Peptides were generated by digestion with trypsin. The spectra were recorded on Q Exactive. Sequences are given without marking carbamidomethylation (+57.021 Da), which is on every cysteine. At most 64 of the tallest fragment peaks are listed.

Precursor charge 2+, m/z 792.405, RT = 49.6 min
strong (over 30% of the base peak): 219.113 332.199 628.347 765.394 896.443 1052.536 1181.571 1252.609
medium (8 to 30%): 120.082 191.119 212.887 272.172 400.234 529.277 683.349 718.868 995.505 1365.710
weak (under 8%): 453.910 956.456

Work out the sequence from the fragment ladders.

Precursor m/z 792.405, charge 2+, neutral mass 1582.795 Da.

y series, C-terminal residue first, counted from water plus a proton (19.018):
y2 272.172: +253.154 = a gap that may be P + R (this step gives no order)
y3 400.234: +128.062 = Q
y4 529.277: +129.043 = E
y5 628.347: +99.070 = V
y6 765.394: +137.047 = H
y7 896.443: +131.049 = M
y8 995.505: +99.062 = V
y9 1052.536: +57.031 = G
y10 1181.571: +129.035 = E
y11 1252.609: +71.038 = A
y12 1365.710: +113.101 = L/I
Gap from the last y ion to MH+: 218.09 = a gap that may be A + F (this step gives no order)

b ladder as read from the N-terminus, with a proton (1.007) as the base:
b2 219.113: +218.106 = a gap that may be A + F (this step gives no order)
b3 332.199: +113.086 = L/I
b 956.456: +624.257 = a gap, not read here

What the steps support is [218.106]LAEGVMHVEQ[253.154]; they leave the rest open. Mass does not tell L from I, so L stands for either.

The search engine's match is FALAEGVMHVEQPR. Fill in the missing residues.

FA accounts for the 218.106 gap (calc. 218.106).
PR accounts for the 253.154 gap (calc. 253.154).
Calculated mass 1582.793 Da; observed 1582.795 Da.

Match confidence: very high
Assigned peaks:
120.082,Imm-F
191.119,a2
219.113,b2
272.172,y2
332.199,b3
400.234,y3
529.277,y4
628.347,y5
683.349,y12^2+
718.868,y13^2+
765.394,y6
896.443,y7
956.456,b9
995.505,y8
1052.536,y9
1181.571,y10
1252.609,y11
1365.710,y12